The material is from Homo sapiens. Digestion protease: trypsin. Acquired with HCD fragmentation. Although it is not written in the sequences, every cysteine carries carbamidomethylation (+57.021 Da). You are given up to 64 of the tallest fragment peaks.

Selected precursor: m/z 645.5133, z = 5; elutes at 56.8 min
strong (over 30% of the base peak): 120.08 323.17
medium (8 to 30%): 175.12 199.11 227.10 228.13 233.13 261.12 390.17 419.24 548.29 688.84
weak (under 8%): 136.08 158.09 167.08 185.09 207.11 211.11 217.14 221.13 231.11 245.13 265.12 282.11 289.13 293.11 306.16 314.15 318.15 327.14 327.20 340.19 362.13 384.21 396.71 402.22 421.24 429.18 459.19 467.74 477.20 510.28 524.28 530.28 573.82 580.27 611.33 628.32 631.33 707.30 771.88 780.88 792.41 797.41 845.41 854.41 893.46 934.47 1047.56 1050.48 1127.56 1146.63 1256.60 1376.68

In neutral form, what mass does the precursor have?
From (m/z − 1.00728) × 5 we get 3222.530 Da.

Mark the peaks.
- 175.12: y1
- 306.16: y2
- 419.24: y3
- 548.29: y4
- 323.17: y5^2
- 792.41: y6
- 396.71: y6^2
- 893.46: y7
- 1127.56: y9
- 1256.60: y10
- 580.27: y23^5
- 228.13: b2
- 327.20: b3
- 611.33: b5
- 797.41: b6
- 934.47: b7
- 467.74: b7^2
- 1047.56: b8
- 524.28: b8^2
- 1146.63: b9
- 573.82: b9^2
- 631.33: b10^2
- 1376.68: b11
- 688.84: b11^2
- 780.88: b13^2
- 158.09: y1-NH3
- 289.13: y2-NH3
- 402.22: y3-NH3
- 530.28: y4-H2O
- 628.32: y5-NH3
- 211.11: b2-NH3
- 771.88: b13-H2O^2
- 845.41: b14-H2O^2
- 167.08: internal PS-H2O
- 185.09: internal PS
- 199.11: internal PE-CO
- 217.14: internal FP-CO
- 227.10: internal PE
- 233.13: internal PY-CO
- 245.13: internal FP
- 261.12: internal PY
- 265.12: internal YE-CO
- 293.11: internal YE
- 340.19: internal PEL
- 384.21: internal VFH
- 390.17: internal PYE
- 477.20: internal PYES
- 120.08: immonium F
- 136.08: immonium Y

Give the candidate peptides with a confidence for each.
1. LNVFHWHLVDDPSFPYESFTFPELMR (prob. 99%)